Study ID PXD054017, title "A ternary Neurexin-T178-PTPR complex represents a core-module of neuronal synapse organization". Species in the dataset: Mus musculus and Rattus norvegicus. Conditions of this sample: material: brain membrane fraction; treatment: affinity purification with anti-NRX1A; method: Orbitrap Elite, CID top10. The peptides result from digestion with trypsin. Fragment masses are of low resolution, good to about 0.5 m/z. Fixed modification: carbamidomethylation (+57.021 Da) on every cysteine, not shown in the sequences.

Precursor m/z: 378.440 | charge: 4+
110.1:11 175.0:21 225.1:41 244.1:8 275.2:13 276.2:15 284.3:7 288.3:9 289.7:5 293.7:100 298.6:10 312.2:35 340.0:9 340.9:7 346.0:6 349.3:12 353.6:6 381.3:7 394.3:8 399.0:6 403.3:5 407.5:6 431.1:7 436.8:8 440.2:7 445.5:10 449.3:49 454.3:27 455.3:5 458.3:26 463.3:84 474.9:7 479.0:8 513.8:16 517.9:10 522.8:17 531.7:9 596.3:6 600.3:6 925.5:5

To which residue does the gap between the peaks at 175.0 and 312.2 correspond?
Observed difference: 137.2. Matching residue: histidine (H). Residue mass: 137.1.

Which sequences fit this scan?
SRHSQTIDHHHR
Reliability: 0.99

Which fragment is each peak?
175.0 y1; 312.2 y2; 449.3 y3; 225.1 y3^2+; 293.7 y4^2+; 458.3 y7^2+; 244.1 b2; 381.3 b3; 596.3 b5; 298.6 b5^2+; 349.3 b6^2+; 925.5 b8; 463.3 b8^2+; 531.7 b9^2+; 600.3 b10^2+; 431.1 y3-H2O; 340.0 b6-H2O^2+; 454.3 b8-H2O^2+; 110.1 immonium H

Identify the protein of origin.
Regulating synaptic membrane exocytosis 2 (Rims2, D9HP81, Mus musculus), residues 1052 to 1063.

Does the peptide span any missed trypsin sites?
The missed-cleavage count is 1, with no cut after R2.

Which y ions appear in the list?
y1, y2, y3, y4 and y7.

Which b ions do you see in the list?
b2, b3, b5, b6, b8, b9 and b10.